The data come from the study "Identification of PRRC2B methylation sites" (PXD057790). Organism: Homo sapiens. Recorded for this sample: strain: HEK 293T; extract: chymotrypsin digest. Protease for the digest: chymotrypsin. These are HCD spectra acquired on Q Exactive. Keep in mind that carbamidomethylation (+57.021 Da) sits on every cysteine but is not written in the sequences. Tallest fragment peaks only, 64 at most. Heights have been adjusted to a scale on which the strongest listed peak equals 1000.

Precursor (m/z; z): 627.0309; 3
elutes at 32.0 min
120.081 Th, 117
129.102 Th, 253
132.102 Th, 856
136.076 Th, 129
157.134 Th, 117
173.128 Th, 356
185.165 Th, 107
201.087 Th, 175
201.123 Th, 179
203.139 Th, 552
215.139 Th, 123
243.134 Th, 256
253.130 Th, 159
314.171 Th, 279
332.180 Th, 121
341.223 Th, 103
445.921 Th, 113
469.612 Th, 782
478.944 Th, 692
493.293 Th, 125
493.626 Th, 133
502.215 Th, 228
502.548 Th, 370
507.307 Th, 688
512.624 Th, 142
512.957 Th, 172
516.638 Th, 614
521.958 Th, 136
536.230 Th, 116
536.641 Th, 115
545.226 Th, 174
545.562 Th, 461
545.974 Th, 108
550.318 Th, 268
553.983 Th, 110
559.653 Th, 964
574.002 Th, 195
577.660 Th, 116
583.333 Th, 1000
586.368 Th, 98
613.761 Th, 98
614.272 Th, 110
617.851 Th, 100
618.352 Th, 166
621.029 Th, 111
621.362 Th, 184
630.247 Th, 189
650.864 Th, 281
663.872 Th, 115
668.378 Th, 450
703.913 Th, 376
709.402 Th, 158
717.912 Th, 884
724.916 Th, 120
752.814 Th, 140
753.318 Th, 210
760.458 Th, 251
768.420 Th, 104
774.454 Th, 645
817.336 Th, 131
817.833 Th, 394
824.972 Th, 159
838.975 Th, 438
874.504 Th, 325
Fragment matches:
  132.102 y1
  203.139 y2
  332.180 y3
  201.123 b2
  586.368 b5
  668.378 b11(2+)
  717.912 b12(2+)
  774.454 b13(2+)
  838.975 b14(2+)
  314.171 y3-H2O
  341.223 b6-H2O(2+)
  709.402 b12-NH3(2+)
  173.128 a2
  621.029 parent-H2O(3+)
  621.362 parent-H2O(3+) iso1
Peptide call: SIRTKLQNKEHVIEAL
ID confidence: 0.90
Calculated mass: 1878.0687 Da; Explained intensity: 30%; Source protein: Large ribosomal subunit protein uL16 (RPL10, P27635); Position in protein: 137-152; Taxon: Homo sapiens; Specificity: one end was not made by the enzyme; Order not shown by the fragments: S1-I2, R3-K5, L6-H11